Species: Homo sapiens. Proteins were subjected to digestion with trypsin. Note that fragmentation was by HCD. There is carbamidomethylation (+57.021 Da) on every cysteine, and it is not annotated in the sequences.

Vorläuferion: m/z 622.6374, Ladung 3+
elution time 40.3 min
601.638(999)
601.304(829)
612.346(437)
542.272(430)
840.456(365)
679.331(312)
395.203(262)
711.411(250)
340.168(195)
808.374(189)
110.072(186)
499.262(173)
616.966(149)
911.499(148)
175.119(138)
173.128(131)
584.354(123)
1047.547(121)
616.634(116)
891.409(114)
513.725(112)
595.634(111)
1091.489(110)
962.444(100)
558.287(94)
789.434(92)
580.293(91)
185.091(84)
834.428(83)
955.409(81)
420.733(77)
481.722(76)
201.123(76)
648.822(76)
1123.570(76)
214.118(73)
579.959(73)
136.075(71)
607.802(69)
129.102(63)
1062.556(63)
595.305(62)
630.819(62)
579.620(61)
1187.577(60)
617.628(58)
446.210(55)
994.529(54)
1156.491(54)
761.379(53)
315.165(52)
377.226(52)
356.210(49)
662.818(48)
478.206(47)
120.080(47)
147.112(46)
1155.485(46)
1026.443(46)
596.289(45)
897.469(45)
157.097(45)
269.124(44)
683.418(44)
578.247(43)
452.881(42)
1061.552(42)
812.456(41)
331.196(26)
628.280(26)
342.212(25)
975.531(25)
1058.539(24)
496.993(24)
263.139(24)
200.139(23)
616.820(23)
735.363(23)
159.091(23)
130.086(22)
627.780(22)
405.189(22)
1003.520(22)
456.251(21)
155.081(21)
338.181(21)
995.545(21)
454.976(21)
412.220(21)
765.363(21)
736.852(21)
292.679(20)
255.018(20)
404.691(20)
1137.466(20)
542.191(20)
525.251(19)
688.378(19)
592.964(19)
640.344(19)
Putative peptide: ERVNIVEAM[Oxidation]EHFGYR
Chance of being right: 99%
PTMs: oxidation on M9 | Elemental formula: C81H124N24O25S | Share of listed intensity explained: 76% | Backbone bonds with an ion: 12 of 14 | Order taken from the database: R2-N4
Interpreted peaks:
- immonium H, 110.072
- immonium F, 120.080
- immonium Y, 136.075
- y1, 175.119
- int(VN), 214.118
- b2-17, 269.124
- y2, 338.181
- y5^2, 340.168
- b6^2, 356.210
- y3, 395.203
- y6^2, 404.691
- b7-17^2, 412.220
- b7^2, 420.733
- y7-64^2, 446.210
- b8^2, 456.251
- y7^2, 478.206
- b4, 499.262
- y8^2, 513.725
- y4-17, 525.251
- y4, 542.272
- y9^2, 578.247
- y14^3, 579.620
- y14^3 isotope, 579.959
- y14^3 2nd isotope, 580.293
- a5, 584.354
- parent-64^3, 601.304
- parent-64^3 isotope, 601.638
- b5, 612.346
- parent-18^3, 616.634
- parent-17^3, 616.966
- y10^2, 627.780
- y10^2 isotope, 628.280
- b11^2, 662.818
- y5, 679.331
- a6, 683.418
- b6, 711.411
- y6, 808.374
- a7, 812.456
- b7, 840.456
- y7-64, 891.409
- b8, 911.499
- y7, 955.409
- y8-64, 962.444
- b9-64, 994.529
- y8, 1026.443
- b9, 1058.539
- y9-64, 1091.489
- b10-64, 1123.570
- y9-18, 1137.466
- y9, 1155.485
- y9 isotope, 1156.491
- b10, 1187.577